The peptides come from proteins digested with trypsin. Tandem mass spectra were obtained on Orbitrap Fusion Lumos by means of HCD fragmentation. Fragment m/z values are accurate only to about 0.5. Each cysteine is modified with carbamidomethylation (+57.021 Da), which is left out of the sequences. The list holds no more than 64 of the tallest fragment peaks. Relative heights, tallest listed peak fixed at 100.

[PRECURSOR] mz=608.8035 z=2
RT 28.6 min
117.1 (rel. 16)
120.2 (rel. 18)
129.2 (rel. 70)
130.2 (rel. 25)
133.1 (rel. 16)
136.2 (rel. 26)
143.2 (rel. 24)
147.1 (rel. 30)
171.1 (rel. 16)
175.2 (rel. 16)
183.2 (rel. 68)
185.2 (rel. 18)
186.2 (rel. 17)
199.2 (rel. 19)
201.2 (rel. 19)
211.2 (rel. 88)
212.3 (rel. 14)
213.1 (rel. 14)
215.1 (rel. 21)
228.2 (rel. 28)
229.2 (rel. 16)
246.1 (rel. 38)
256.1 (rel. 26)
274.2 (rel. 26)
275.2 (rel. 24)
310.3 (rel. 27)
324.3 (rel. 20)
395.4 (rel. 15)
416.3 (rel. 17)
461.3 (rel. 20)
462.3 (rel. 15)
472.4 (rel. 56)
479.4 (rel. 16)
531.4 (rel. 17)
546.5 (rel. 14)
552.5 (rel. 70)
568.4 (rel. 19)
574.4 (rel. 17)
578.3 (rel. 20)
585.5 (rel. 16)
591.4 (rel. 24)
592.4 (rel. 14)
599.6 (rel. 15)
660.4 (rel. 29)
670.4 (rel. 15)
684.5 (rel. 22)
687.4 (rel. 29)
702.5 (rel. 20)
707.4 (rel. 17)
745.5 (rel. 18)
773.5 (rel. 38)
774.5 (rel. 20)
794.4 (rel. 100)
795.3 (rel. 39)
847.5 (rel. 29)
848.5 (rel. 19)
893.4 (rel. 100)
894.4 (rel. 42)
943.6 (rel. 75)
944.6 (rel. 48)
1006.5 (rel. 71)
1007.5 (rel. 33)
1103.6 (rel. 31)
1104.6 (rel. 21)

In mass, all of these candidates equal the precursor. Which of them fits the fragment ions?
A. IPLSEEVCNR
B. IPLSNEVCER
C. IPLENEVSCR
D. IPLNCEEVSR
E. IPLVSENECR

Candidate E, IPLVSENECR. Ion types: b and y; matched: 7 for A, 7 for B, 8 for C, 8 for D and 10 for E.

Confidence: secure
Identified fragments:
175.2 → y1
183.2 → a2
211.2 → b2
324.3 → b3
395.4 → a4
552.5 → y9^2
578.3 → y4
707.4 → y5
794.4 → y6
795.3 → y6 M+1
893.4 → y7
894.4 → y7 M+1
1006.5 → y8
1007.5 → y8 M+1
1103.6 → y9
1104.6 → y9 M+1